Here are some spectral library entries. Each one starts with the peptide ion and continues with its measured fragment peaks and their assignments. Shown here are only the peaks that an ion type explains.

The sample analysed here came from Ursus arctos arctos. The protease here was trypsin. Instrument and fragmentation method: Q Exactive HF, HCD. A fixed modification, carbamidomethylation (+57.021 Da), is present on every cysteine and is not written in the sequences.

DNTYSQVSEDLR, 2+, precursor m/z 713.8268
101.07 <8> imm(Q)
102.06 <3> imm(E)
136.08 <27> imm(Y)
175.12 <14> y_1
202.08 <6> a_2
212.07 <6> b_2-H2O
213.05 <5> b_2-NH3
216.10 <6> int. NT
223.11 <3> int. YS-CO
230.08 <37> b_2
233.09 <3> int. YS-H2O
237.12 <16> int. TY-CO
251.10 <3> int. YS
265.12 <5> int. TY
288.20 <61> y_2
303.13 <5> a_3
313.11 <35> b_3-H2O
314.10 <4> b_3-NH3
331.12 <27> b_3
403.23 <8> y_3
476.18 <7> b_4-H2O
532.27 <6> y_4
590.28 <5> y_10-H2O++
619.31 <52> y_5
718.37 <34> y_6
828.42 <4> y_7-H2O
829.40 <7> y_7-NH3
846.43 <24> y_7
915.46 <4> y_8-H2O
916.44 <6> y_8-NH3
933.47 <100> y_8
1078.51 <3> y_9-H2O
1096.53 <36> y_9
1197.58 <10> y_10
Certainty: 99%

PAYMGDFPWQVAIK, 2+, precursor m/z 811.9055
120.08 <15> imm(F)
129.10 <18> y_1-H2O
130.09 <11> y_1-NH3
136.08 <34> imm(Y)
141.10 <50> a_2
147.11 <19> y_1
159.09 <6> imm(W)
169.10 <100> b_2
171.11 <3> int. VA
207.11 <6> int. AY-CO
235.11 <6> int. AY
256.15 <4> int. PW-CO
260.20 <8> y_2
267.12 <13> int. YM-CO
284.14 <10> int. PW
295.11 <6> int. YM
299.17 <4> int. QVA
304.09 <6> int. MGD
304.17 <3> a_3
315.14 <3> int. WQ
331.23 <15> y_3
332.16 <70> b_3
412.20 <32> int. PWQ
430.30 <15> y_4
435.20 <7> a_4
463.20 <6> b_4
467.16 <5> int. YMGD
511.27 <13> int. PWQV
520.22 <3> b_5
541.34 <4> y_5-NH3
558.36 <8> y_5
559.27 <5> int. FPWQ
582.30 <15> int. PWQVA
617.24 <3> b_6-H2O
635.25 <13> b_6
695.39 <6> int. PWQVAI
744.44 <5> y_6
754.32 <5> a_7
782.32 <10> b_7
841.49 <40> y_7
988.56 <24> y_8
1065.45 <3> b_9
1103.59 <5> y_9
1160.61 <34> y_10
1193.52 <4> b_10
1291.65 <18> y_11
1454.72 <7> y_12
1455.72 <9> y_12 iso1
1525.76 <5> y_13
1526.76 <5> y_13 iso1
Certainty: 99%

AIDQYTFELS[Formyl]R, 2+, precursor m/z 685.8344
101.07 <10> imm(Q)
120.08 <19> imm(F)
136.08 <21> imm(Y)
157.13 <100> a_2
175.12 <13> y_1
185.13 <39> b_2
201.12 <6> int. ID-CO
216.10 <4> int. DQ-CO
229.12 <6> int. ID
244.09 <31> int. DQ
249.12 <3> int. TF
265.12 <3> int. YT
277.12 <4> int. FE
290.15 <7> y_2
300.16 <13> b_3
378.17 <4> int. TFE
403.23 <11> y_3
407.15 <5> int. DQY
428.21 <4> b_4
527.25 <7> y_8-H2O++
532.27 <16> y_4
679.34 <32> y_5
762.38 <6> y_6-H2O
780.39 <70> y_6
925.45 <5> y_7-H2O
943.45 <66> y_7
1053.49 <4> y_8-H2O
1054.49 <15> y_8-NH3
1071.51 <25> y_8
1168.53 <4> y_9-H2O
1169.52 <5> y_9-H2O iso1
1186.54 <60> y_9
Certainty: 90%